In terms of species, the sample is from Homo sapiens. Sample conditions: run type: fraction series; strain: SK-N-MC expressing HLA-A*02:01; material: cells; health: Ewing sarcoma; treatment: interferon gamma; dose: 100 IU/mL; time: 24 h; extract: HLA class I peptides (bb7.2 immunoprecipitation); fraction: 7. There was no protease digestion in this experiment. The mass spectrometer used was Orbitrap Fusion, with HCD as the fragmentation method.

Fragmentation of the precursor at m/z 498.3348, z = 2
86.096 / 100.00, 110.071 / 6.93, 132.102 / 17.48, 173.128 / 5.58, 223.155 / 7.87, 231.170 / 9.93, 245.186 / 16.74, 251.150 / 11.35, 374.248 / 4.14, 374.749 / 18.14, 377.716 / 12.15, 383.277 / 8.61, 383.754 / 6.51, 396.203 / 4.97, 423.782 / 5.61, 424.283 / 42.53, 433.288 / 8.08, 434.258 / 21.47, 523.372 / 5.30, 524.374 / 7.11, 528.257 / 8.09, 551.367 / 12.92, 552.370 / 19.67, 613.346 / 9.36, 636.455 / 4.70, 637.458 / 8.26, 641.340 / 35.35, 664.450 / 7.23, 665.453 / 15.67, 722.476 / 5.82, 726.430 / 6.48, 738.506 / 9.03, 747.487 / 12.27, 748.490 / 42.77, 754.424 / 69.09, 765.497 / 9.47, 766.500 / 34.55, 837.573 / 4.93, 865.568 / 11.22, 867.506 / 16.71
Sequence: RLLPALTVL
Reliability: confident, 99%
Modified residues: none
Chemical formula: C47H86N12O11
Mass error: +1.1 ppm
Intensity explained: 30%
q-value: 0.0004
Protein's organism: Homo sapiens
Residues the ladder does not order: R1-L3, P4-A5
Marked peaks: immonium L/I 86.096 | y1 132.102 | y2 231.170 | b7-H2O++ 374.248 | b3 383.277 | b8-H2O++ 423.782 | a5 523.372 | b5 551.367 | a6 636.455 | b6 664.450 | b7-H2O 747.487 | b7 765.497